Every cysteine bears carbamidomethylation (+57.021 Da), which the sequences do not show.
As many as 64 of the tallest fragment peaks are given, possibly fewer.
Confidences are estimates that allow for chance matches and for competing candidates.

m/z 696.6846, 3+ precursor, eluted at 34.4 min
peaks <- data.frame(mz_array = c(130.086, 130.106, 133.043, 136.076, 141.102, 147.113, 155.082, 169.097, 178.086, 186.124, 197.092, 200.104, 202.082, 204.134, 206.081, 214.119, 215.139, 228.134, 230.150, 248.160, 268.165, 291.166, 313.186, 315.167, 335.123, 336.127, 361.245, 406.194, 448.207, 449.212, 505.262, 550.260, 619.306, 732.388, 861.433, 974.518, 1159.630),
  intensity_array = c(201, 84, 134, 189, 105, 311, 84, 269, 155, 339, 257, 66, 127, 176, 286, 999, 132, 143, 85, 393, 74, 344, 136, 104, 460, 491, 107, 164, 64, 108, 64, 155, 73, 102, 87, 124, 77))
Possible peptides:
1. VNVQAGACEGKLELNVDSGK (very high, 99%)
Explained intensity: 54%
Bonds covered: 12 of 19
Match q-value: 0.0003
Source protein: C4a anaphylatoxin (LOC100059239, A0A9L0R7H5)
Protein's organism: Equus caballus
Precursor neutral mass: 2087.032 Da
Order taken from the database: V1-N2, Q4-E9, G10-K11
Peak labels: y1-NH3 at 130.086 | imm(C(cam)) at 133.043 | y1 at 147.113 | a2 at 186.124 | b2-NH3 at 197.092 | int. QA at 200.104 | y2 at 204.134 | b2 at 214.119 | int. VQ at 228.134 | y3 at 291.166 | b3 at 313.186 | int. EGK at 315.167 | y4 at 406.194 | y5 at 505.262 | y6 at 619.306 | y7 at 732.388 | y8 at 861.433 | y9 at 974.518 | y11 at 1159.630

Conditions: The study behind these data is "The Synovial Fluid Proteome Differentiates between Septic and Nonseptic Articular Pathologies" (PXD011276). This sample is of Equus caballus origin. Experimental condition: material: synovial fluid; health: healthy; collection: post mortem, abattoir; extract: ProteoMiner low-abundance protein enrichment, on-bead tryptic digest. Digest: trypsin. Spectra from Q Exactive.